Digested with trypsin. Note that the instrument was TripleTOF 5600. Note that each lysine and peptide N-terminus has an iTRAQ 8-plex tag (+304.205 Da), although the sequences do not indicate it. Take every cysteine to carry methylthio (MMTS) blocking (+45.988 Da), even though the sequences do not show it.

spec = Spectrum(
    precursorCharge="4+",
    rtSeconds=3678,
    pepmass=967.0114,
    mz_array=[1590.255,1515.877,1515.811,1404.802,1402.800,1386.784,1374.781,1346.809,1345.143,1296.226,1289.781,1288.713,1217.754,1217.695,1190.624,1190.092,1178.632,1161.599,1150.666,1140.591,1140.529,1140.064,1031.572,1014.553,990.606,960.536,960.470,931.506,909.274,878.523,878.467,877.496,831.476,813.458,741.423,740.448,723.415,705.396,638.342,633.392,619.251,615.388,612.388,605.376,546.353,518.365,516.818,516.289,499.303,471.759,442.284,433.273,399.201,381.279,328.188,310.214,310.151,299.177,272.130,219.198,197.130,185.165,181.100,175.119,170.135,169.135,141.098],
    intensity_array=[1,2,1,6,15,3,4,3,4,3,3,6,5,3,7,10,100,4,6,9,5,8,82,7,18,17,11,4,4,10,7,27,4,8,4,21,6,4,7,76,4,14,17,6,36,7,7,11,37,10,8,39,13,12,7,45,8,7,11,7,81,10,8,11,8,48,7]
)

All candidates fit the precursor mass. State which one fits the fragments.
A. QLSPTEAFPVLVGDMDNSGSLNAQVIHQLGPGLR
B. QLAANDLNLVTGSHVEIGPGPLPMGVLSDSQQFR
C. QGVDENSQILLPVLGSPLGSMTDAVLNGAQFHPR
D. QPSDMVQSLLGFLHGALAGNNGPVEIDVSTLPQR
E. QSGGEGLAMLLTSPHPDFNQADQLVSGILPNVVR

A. Ion types: b and y; matched: 18 for A, 3 for B, 2 for C, 2 for D and 3 for E.

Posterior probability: 99%
Annotation: 175.119 y_1; 442.284 y_4; 499.303 y_5; 612.388 y_6; 740.448 y_7; 877.496 y_8; 1217.695 y_11; 1402.800 y_13; 1515.877 y_14; 1140.064 y_22^2; 433.273 b_1; 546.353 b_2; 633.392 b_3; 831.476 b_5; 960.536 b_6; 1031.572 b_7; 1178.632 b_8; 1374.781 b_10; 723.415 y_7-NH3; 615.388 b_3-H2O; 1014.553 b_7-NH3; 1161.599 b_8-NH3; 518.365 a_2; 169.135 int PV-CO; 197.130 int PV; 310.214 int PVL